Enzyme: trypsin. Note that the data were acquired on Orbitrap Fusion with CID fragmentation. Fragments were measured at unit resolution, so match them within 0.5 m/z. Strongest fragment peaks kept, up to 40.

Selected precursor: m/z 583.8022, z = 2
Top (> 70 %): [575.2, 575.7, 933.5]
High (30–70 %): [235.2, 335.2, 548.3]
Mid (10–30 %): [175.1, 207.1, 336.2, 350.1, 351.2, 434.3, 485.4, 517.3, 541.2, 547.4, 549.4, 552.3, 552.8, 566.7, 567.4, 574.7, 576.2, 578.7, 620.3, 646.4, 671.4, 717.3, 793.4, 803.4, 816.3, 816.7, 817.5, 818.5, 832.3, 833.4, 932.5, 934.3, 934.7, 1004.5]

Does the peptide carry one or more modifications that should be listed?
Nope.

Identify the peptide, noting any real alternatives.
YADGNVLVTSK (very strong, 99%)

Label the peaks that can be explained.
335.2 -> y3, 434.3 -> y4, 547.4 -> y5, 646.4 -> y6, 817.5 -> y8, 932.5 -> y9, 235.2 -> b2, 350.1 -> b3, 620.3 -> b6, 832.3 -> b8, 933.5 -> b9, 207.1 -> a2, 575.2 -> prec-18^2+, 575.7 -> prec-17^2+

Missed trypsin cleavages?
None.

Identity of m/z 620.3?
The ion at m/z 620.3 is b6, corresponding to the first 6 residues (YADGNV), charge 1+.

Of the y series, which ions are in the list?
y3, y4, y5, y6, y8 and y9.

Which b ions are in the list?
b2, b3, b6, b8 and b9.